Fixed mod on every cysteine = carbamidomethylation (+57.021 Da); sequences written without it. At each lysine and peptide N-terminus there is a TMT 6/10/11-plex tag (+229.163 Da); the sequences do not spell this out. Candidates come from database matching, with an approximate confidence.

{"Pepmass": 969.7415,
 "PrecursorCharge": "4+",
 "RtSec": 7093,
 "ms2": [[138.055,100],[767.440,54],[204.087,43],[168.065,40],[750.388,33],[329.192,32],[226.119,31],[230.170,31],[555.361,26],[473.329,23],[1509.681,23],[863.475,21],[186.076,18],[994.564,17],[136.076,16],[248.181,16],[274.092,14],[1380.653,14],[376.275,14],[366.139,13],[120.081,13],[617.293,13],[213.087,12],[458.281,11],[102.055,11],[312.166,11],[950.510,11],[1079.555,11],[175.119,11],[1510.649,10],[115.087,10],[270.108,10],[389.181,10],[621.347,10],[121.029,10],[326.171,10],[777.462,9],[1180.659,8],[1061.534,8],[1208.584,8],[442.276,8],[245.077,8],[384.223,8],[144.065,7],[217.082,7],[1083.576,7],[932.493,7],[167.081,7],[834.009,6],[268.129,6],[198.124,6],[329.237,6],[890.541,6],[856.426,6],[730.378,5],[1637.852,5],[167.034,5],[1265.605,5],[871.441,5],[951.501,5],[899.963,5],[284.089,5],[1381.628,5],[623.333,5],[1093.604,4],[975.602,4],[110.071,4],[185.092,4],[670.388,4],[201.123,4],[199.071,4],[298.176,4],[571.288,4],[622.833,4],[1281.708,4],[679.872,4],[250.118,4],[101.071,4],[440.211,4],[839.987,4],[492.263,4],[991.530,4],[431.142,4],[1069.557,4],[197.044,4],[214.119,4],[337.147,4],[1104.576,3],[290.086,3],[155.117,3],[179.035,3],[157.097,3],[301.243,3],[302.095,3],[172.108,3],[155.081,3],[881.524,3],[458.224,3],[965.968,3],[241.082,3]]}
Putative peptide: VEYELSEEGDEPQYLDLPSTATSVNIPDLLPGR 99%
Modifications: only the fixed ones; Formula: C168[13C]4H268N39[15N]O61; Calculated monoisotopic mass: 3874.9203 Da; Bond coverage: 20 of 32; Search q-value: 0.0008; Protein's organism: Canis lupus; Neutral mass: 3874.937 Da; Residues whose order the peaks leave open: P12-A21, S23-V24, N25-I26, P31-G32
Annotation:
767.440 → y7
750.388 → b4
329.192 → y3
230.170 → whole tag
555.361 → y5
1509.681 → b11
863.475 → b5
994.564 → y9
136.076 → Y immonium
1380.653 → b10
617.293 → PQYLD internal
458.281 → b2
102.055 → E immonium
312.166 → y3-NH3
950.510 → b6
1079.555 → b7
175.119 → y1
389.181 → PQY internal
621.347 → b3
326.171 → DLP internal
1180.659 → y11
1061.534 → b7-H2O
1208.584 → b8
442.276 → y4
384.223 → y7^2+
932.493 → b6-H2O
329.237 → b1
730.378 → PQYLDL internal
1265.605 → b9
670.388 → y6
298.176 → LPS internal
1281.708 → y12
101.071 → Q immonium
440.211 → NIPD internal
431.142 → EEGD internal
301.243 → a1
458.224 → PSTAT internal

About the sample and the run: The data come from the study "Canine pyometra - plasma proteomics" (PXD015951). The sample material stems from Canis lupus familiaris. Recorded for this sample: material: blood plasma. The enzyme used for digestion was trypsin. MS/MS acquired on Q Exactive Plus.